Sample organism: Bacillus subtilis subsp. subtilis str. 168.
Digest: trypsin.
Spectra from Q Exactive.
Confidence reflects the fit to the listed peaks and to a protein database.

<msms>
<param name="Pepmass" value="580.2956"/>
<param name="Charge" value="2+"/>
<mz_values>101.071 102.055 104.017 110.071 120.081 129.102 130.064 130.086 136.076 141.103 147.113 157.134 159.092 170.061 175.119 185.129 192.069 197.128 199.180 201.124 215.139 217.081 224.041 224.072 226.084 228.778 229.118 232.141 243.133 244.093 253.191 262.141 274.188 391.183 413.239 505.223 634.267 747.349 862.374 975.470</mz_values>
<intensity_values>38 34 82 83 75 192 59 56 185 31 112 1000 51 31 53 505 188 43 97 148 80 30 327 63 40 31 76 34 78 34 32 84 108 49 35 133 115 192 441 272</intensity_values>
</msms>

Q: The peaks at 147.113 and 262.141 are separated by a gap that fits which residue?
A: Subtraction gives 115.028, which matches the residue mass of aspartate (D) (115.027).

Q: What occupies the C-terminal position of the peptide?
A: K, that is, lysine.

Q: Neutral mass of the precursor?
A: Using (m/z − 1.00728) × 2, the mass is 1158.577 Da.

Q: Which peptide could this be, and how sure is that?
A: ALIDIENEDK, probability 0.99

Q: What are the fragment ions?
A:
* 157.13 = a2
* 185.13 = b2
* 862.37 = y7
* 975.47 = y8
* 747.35 = y6
* 129.10 = y1-H2O
* 201.12 = int. ID-CO
* 505.22 = y4
* 634.27 = y5
* 147.11 = y1
* 262.14 = y2
* 215.14 = int. IE-CO
* 243.13 = int. IE
* 229.12 = int. ID
* 130.09 = y1-NH3
* 391.18 = y3
* 226.08 = int. EN-H2O
* 413.24 = b4
* 102.06 = imm E
* 244.09 = int. EN

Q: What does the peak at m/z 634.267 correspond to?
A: Assignment for m/z 634.267: y5, i.e. the last 5 residues (ENEDK), charge 1+.

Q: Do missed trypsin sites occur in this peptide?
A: None.